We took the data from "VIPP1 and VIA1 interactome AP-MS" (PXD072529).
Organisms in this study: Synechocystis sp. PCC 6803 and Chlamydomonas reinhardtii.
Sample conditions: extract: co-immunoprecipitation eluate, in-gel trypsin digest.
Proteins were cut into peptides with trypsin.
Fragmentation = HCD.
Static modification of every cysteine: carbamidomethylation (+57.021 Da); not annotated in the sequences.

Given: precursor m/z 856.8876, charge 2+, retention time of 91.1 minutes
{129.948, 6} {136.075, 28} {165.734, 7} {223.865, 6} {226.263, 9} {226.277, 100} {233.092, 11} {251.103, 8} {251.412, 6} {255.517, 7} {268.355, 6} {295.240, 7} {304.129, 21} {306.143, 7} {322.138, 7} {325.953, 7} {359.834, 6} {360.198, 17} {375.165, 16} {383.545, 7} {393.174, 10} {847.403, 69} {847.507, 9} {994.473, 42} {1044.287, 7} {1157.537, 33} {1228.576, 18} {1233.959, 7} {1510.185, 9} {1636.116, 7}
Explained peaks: {"y7": 847.403, "y8": 994.473, "y9": 1157.537, "immonium Y": 136.075, "b3-H2O": 304.129, "y10": 1228.576, "y3": 360.198, "b2-H2O": 233.092, "internal SAYA": 393.174, "b2": 251.103, "internal AYA": 306.143, "b3": 322.138}
Best candidate: YSAYAYFPFQDQGR (secure)
Mods: none
Molecular formula: C81H105N19O23
Calculated mass: 1711.7631 Da
Bonds covered: 7 of 13
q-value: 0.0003
Source protein: Mur ligase central domain-containing protein (CHLRE_12g519900v5, A0A2K3D404)
Species: Chlamydomonas reinhardtii
Observed mass: 1711.761 Da
Order not fixed by the main ion series: Y1-S2, P8-D11, Q12-R14